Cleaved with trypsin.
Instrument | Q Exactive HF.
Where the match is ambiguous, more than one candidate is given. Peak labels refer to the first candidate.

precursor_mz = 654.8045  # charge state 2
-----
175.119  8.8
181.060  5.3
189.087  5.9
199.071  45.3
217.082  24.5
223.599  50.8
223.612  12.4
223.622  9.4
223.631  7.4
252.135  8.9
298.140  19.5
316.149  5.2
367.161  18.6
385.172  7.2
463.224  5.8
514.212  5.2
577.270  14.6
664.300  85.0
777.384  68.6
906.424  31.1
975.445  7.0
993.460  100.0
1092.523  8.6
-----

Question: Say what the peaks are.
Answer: y1+ 175.119, y4+ 463.224, y5+ 577.270, y6+ 664.300, y7+ 777.384, y8+ 906.424, y9+ 993.460, y10+ 1092.523, b2+ 217.082, b3+ 316.149, y9-H2O+ 975.445, b2-H2O+ 199.071, b3-H2O+ 298.140, b4-H2O+ 385.172, b5-H2O+ 514.212, a2+ 189.087

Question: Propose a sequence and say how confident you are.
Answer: ESVSEISNSNSR
Confidence in the match: secure, 99%

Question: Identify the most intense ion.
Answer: That's y9+ at m/z 993.460, in other words the last 9 residues (SEISNSNSR), charge 1+.

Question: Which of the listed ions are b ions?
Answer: b2 and b3.

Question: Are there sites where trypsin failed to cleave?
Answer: Missed cleavages: none.